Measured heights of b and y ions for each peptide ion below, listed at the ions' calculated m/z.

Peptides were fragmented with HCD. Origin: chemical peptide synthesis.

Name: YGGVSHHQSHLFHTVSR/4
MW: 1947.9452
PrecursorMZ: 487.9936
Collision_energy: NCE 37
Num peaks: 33
175.119 28 y(1)
221.092 25 b(2)
262.151 17 y(2)
278.114 10 b(3)
300.167 36 y(5) 2+
361.219 30 y(3)
369.670 2 b(7) 2+
373.701 11 y(6) 2+
430.243 7 y(7) 2+
462.267 100 y(4)
464.214 34 b(5)
495.920 12 y(12) 3+
498.772 14 y(8) 2+
524.931 12 y(13) 3+
530.252 2 b(14) 3+
542.288 10 y(9) 2+
545.744 3 b(10) 2+
563.274 2 b(15) 3+
576.961 8 y(15) 3+
592.285 5 b(16) 3+
595.968 18 y(16) 3+
599.326 99 y(5)
606.318 12 y(10) 2+
674.847 48 y(11) 2+
743.377 10 y(12) 2+
746.394 98 y(6)
786.893 11 y(13) 2+
859.478 39 y(7)
866.390 2 b(8)
996.537 13 y(8)
1083.569 24 y(9)
1211.628 12 y(10)
1348.687 3 y(11)

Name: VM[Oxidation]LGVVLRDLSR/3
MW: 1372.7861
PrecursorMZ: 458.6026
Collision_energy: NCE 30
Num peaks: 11
175.119 3 y(1)
247.111 10 b(2)
360.195 1 b(3)
375.235 8 y(3)
380.227 3 y(6) 2+
429.761 3 y(7) 2+
479.296 3 y(8) 2+
490.262 3 y(4)
507.806 38 y(9) 2+
564.348 100 y(10) 2+
637.866 27 y(11) 2+

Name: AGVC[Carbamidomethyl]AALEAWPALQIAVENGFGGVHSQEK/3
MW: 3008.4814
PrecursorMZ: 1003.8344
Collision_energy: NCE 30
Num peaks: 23
147.113 11 y(1)
228.134 5 b(3)
388.165 11 b(4)
459.202 26 b(5)
491.246 11 y(4)
530.239 47 b(6)
628.305 34 y(5)
643.323 32 b(7)
772.366 13 b(8)
841.416 37 y(8)
843.403 16 b(9)
991.010 100 y(19) 2+
1029.482 29 b(10)
1045.506 32 y(10)
1084.050 87 y(20) 2+
1119.569 37 y(21) 2+
1159.549 32 y(11)
1184.090 16 y(22) 2+
1276.151 11 y(24) 2+
1288.592 47 y(12)
1387.660 32 y(13)
1458.697 37 y(14)
1571.781 13 y(15)

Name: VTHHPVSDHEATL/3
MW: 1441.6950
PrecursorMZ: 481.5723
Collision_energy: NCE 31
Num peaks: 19
132.102 60 y(1)
201.123 36 b(2)
233.150 78 y(2)
238.124 9 b(4) 2+
336.185 16 b(6) 2+
338.182 41 b(3)
475.241 69 b(4)
484.738 15 y(9) 2+
505.744 85 b(9) 2+
553.267 20 y(10) 2+
570.265 100 b(10) 2+
605.784 63 b(11) 2+
621.797 28 y(11) 2+
656.307 27 b(12) 2+
672.321 39 y(12) 2+
772.347 22 y(7)
873.421 32 b(8)
968.468 58 y(9)
1105.527 8 y(10)

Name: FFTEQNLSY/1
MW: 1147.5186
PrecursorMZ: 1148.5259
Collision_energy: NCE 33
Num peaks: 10
182.081 6 y(1)
269.113 19 y(2)
295.144 100 b(2)
396.192 62 b(3)
496.240 3 y(4)
525.234 24 b(4)
624.299 2 y(5)
653.293 23 b(5)
767.336 14 b(6)
880.420 9 b(7)

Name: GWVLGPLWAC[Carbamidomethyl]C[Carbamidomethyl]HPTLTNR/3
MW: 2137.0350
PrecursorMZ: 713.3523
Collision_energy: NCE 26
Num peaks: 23
175.119 2 y(1)
244.108 56 b(2)
289.162 1 y(2)
343.176 46 b(3)
390.210 2 y(3)
456.261 6 b(4)
503.294 1 y(4)
513.282 8 b(5)
579.761 3 y(9) 2+
604.341 1 y(5)
615.279 10 y(10) 2+
701.394 12 y(6)
708.319 19 y(11) 2+
764.861 3 y(12) 2+
813.387 58 y(13) 2+
838.453 3 y(7)
841.898 100 y(14) 2+
898.440 52 y(15) 2+
947.974 13 y(16) 2+
998.484 2 y(8)
1158.514 3 y(9)
1229.551 4 y(10)
1415.631 1 y(11)

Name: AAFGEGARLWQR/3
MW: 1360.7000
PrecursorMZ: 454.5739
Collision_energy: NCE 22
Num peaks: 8
143.081 13 b(2)
245.132 1 y(3) 2+
290.150 1 b(3)
443.754 6 y(7) 2+
508.275 7 y(8) 2+
536.786 46 y(9) 2+
610.320 100 y(10) 2+
645.839 13 y(11) 2+

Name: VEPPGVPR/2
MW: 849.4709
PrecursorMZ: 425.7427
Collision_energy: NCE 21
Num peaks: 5
229.118 9 b(2)
263.161 3 y(5) 2+
311.687 100 y(6) 2+
525.314 5 y(5)
622.367 18 y(6)

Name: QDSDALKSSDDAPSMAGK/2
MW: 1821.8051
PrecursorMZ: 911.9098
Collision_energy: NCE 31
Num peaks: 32
147.113 9 y(1)
204.134 46 y(2)
244.093 10 b(2)
275.171 51 y(3)
406.212 16 y(4)
446.152 16 b(4)
493.244 11 y(5)
517.189 28 b(5)
533.229 3 y(11) 2+
590.297 84 y(6)
597.277 11 y(12) 2+
630.273 19 b(6)
653.819 8 y(13) 2+
661.334 70 y(7)
689.338 16 y(14) 2+
709.307 4 b(14) 2+
746.851 4 y(15) 2+
758.368 9 b(7)
776.361 27 y(8)
790.367 47 y(16) 2+
810.346 4 b(16) 2+
845.400 4 b(8)
847.880 5 y(17) 2+
891.388 16 y(9)
978.420 35 y(10)
1047.459 16 b(10)
1065.452 100 y(11)
1162.486 19 b(11)
1193.547 67 y(12)
1233.523 14 b(12)
1306.631 17 y(13)
1377.668 5 y(14)

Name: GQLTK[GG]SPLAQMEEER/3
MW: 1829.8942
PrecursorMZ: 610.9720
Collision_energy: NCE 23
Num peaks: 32
175.119 3 y(1)
186.087 68 b(2)
299.171 18 b(3)
304.162 7 y(2)
321.682 1 b(5) 2+
347.147 4 y(5) 2+
400.219 7 b(4)
411.177 8 y(6) 2+
413.725 1 b(7) 2+
433.204 9 y(3)
446.695 7 y(7) 2+
470.267 3 b(8) 2+
505.785 8 b(9) 2+
551.763 15 y(9) 2+
562.247 33 y(4)
569.814 8 b(10) 2+
595.280 16 y(10) 2+
635.335 3 b(11) 2+
642.357 7 b(5)
693.287 47 y(5)
716.348 28 y(11) 2+
729.389 8 b(6)
766.872 77 y(12) 2+
821.346 33 y(6)
823.414 100 y(13) 2+
892.383 31 y(7)
939.526 8 b(8)
1005.467 3 y(8)
1010.563 10 b(9)
1102.520 18 y(9)
1138.621 2 b(10)
1189.552 12 y(10)

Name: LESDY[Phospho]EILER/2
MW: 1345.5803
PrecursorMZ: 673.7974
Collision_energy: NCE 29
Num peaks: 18
175.119 11 y(1)
243.134 33 b(2)
304.162 14 y(2)
330.166 4 b(3)
417.246 23 y(3)
445.193 2 b(4)
509.218 5 y(7) 2+
530.330 11 y(4)
552.734 24 y(8) 2+
617.255 4 y(9) 2+
659.372 11 y(5)
688.223 4 b(5)
817.265 2 b(6)
902.402 22 y(6)
930.349 2 b(7)
1017.429 17 y(7)
1104.461 100 y(8)
1233.504 6 y(9)

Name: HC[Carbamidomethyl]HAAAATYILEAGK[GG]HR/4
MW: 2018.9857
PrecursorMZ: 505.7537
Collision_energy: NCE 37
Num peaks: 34
175.119 42 y(1)
218.082 37 b(3) 2+
253.600 72 b(4) 2+
271.144 4 y(6) 3+
277.662 6 y(3) 2+
289.119 78 b(5) 2+
298.097 16 b(2)
306.172 7 y(4) 2+
312.178 25 y(2)
324.637 57 b(6) 2+
341.691 12 y(5) 2+
360.156 29 b(7) 2+
406.212 9 y(6) 2+
410.680 33 b(8) 2+
435.156 44 b(3)
462.754 18 y(7) 2+
492.211 17 b(9) 2+
519.296 8 y(8) 2+
548.753 5 b(10) 2+
554.316 14 y(3)
577.230 23 b(5)
600.828 6 y(9) 2+
611.337 67 y(4)
648.267 22 b(6)
651.352 4 y(10) 2+
682.374 100 y(5)
719.304 17 b(7)
722.389 3 y(12) 2+
811.417 98 y(6)
820.352 16 b(8)
924.501 80 y(7)
983.415 12 b(9)
1037.585 20 y(8)
1200.648 3 y(9)